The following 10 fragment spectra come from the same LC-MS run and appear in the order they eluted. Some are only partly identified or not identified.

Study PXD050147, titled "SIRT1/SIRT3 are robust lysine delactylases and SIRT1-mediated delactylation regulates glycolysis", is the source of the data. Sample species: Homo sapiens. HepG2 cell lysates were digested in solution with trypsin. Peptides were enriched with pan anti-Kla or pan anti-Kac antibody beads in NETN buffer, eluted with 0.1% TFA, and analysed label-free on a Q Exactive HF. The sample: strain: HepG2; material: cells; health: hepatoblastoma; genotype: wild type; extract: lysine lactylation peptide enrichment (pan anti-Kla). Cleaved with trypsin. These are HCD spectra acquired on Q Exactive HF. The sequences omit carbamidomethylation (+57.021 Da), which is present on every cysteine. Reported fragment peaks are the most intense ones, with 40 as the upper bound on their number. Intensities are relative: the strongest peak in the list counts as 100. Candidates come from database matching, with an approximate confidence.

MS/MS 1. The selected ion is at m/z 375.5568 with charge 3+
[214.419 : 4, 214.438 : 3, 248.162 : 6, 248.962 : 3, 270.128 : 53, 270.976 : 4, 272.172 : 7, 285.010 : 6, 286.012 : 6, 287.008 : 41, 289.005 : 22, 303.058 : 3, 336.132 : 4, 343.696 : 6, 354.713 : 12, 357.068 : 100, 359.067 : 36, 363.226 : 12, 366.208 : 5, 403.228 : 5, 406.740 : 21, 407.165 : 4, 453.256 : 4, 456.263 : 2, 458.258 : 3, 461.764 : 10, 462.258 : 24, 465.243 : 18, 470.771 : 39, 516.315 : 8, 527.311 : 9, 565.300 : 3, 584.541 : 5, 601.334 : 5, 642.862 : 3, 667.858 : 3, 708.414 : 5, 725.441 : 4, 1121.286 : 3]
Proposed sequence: ALQSPK(lac)RPR - 0.85; alternatively something unlisted - 0.15
Chemical formula: C48H85N17O14 | Monoisotopic mass: 1123.6462 Da | Matched intensity: 28% | Bonds covered: 5 of 8 | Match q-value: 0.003
Labelled peaks:
272.172,y2
354.713,y5-17(2+)
363.226,y5(2+)
406.740,y6(2+)
461.764,y7-18(2+)
462.258,y7-17(2+)
470.771,y7(2+)
527.311,y8(2+)
708.414,y5-17
725.441,y5

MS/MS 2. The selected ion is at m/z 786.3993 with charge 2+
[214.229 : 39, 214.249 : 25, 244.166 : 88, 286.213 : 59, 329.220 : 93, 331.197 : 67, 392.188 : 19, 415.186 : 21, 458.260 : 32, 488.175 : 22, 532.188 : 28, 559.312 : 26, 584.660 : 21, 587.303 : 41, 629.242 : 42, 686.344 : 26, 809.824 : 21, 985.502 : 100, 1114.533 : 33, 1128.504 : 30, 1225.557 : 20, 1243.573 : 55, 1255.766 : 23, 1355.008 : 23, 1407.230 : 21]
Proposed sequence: K(lac)KEEPSQNDISPK - 0.70; alternatively KK(lac)EEPSQNDISPK - 0.20
The doubt is over which residue is modified.
Labelled peaks (first sequence):
244.166,y2
329.220,b2
331.197,y3
458.260,b3
559.312,y5
587.303,b4
686.344,y12(2+)
985.502,y9
1114.533,y10
1128.504,b9
1225.557,y11-18
1243.573,y11

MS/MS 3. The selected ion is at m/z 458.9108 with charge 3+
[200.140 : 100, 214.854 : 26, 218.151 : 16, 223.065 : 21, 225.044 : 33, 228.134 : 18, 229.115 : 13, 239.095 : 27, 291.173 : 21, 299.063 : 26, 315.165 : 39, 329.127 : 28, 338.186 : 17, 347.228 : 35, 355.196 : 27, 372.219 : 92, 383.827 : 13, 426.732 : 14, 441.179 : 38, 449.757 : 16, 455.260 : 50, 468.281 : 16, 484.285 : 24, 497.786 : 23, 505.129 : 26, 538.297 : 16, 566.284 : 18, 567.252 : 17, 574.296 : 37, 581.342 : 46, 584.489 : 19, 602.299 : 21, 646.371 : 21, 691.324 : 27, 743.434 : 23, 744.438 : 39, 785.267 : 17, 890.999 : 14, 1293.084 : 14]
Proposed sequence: NISDLNHPHK(lac)K - 0.85; alternatively something unlisted - 0.15
Chemical formula: C59H95N19O19 | Monoisotopic mass: 1373.7052 Da | Matched intensity: 29% | Bonds covered: 5 of 10 | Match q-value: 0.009
Labelled peaks:
200.140,a2
228.134,b2
291.173,y4(2+)
315.165,b3
347.228,y2
484.285,y3
574.296,y9(2+)
581.342,y4

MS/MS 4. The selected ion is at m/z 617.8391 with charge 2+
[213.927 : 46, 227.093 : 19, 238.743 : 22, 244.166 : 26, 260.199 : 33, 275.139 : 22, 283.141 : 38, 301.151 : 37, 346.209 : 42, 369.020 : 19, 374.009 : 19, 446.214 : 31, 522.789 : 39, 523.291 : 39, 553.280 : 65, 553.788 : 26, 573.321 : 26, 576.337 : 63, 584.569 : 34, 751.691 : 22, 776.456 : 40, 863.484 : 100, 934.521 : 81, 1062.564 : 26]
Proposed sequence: ATQASK(lac)STQLK - 0.90
Chemical formula: C51H91N15O20 | Monoisotopic mass: 1233.6565 Da | Matched intensity: 51% | Bonds covered: 5 of 10 | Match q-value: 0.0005
Labelled peaks:
260.199,y2
283.141,b3-18
301.151,b3
522.789,y9-18(2+)
523.291,y9-18(2+) isotope
576.337,y5
776.456,y6
863.484,y7
934.521,y8

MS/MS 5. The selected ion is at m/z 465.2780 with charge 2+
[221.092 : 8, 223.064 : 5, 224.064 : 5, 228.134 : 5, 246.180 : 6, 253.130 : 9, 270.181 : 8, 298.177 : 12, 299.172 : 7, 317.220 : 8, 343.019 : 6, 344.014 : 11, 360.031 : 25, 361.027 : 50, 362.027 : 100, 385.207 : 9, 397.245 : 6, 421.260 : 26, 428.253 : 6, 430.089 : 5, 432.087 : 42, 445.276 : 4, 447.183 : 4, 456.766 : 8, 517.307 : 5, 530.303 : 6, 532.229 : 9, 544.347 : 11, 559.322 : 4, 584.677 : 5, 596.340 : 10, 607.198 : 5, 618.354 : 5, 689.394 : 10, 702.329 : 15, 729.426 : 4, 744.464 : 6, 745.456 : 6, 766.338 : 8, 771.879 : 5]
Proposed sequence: SPK(lac)VQAVK via the M+1 peak - 0.90
Chemical formula: C41H73N11O13 | Monoisotopic mass: 927.5389 Da | Matched intensity: 15% | Bonds covered: 6 of 7 | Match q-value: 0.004
Labelled peaks:
246.180,y2
317.220,y3
385.207,b3
421.260,y7(2+)
428.253,y4-17
445.276,y4
544.347,y5
744.464,y6

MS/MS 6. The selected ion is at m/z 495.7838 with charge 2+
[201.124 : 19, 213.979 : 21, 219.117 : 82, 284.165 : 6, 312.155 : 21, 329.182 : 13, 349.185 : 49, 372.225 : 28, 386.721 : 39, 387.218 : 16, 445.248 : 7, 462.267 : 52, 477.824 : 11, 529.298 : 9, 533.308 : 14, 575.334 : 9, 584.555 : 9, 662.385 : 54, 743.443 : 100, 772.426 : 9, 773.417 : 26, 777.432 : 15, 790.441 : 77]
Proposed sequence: SLQK(lac)LSSR - 0.90
Chemical formula: C41H75N13O15 | Monoisotopic mass: 989.5506 Da | Matched intensity: 54% | Bonds covered: 4 of 7 | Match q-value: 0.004
Labelled peaks:
201.124,b2
312.155,b3-17
329.182,b3
349.185,y3
386.721,y6-18(2+)
462.267,y4
529.298,b4
662.385,y5
772.426,y6-18
773.417,y6-17
790.441,y6

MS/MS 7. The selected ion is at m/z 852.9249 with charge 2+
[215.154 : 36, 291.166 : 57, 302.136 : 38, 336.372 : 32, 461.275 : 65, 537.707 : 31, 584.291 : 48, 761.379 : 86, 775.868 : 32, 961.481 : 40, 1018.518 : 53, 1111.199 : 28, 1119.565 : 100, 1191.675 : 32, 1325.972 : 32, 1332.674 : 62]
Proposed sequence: TAEAGGVTGK(lac)GQDGIGSK - 0.40; alternatively something unlisted - 0.60
Labelled peaks:
291.166,y3
302.136,b3
461.275,y5
761.379,y8
1018.518,y10
1119.565,y11
1332.674,y14

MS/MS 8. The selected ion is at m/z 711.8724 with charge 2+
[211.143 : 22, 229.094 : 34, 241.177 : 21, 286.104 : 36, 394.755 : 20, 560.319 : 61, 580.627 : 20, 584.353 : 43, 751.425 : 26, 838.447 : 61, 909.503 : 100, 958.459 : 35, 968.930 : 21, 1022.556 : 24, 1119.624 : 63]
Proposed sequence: TSDPLASK(lac)TTTTK - 0.35; alternatively something unlisted - 0.65
Labelled peaks:
211.143,int. PL
286.104,b3-18
560.319,y10(2+)
751.425,y6
838.447,y7
909.503,y8
1022.556,y9
1119.624,y10

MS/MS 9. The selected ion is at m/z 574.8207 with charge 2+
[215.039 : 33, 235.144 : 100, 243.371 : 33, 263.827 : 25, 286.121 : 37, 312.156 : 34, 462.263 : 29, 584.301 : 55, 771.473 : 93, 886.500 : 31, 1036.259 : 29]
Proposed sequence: YVDPVISK(lac)R - 0.40; alternatively something unlisted - 0.60
Labelled peaks:
235.144,a2
312.156,int. VDP
462.263,y3
771.473,y6
886.500,y7

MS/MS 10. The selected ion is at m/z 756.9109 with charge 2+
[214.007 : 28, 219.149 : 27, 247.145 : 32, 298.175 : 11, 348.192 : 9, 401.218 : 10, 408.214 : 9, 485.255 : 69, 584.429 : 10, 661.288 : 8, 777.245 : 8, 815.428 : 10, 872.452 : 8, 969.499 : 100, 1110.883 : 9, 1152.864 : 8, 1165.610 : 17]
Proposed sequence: FVTPVPGPQGK(lac)EGK - 0.35; alternatively something unlisted - 0.65
Labelled peaks:
219.149,a2
247.145,b2
298.175,int. VTP
348.192,b3
408.214,y7(2+)
485.255,y9(2+)
815.428,y7
872.452,y8
969.499,y9
1165.610,y11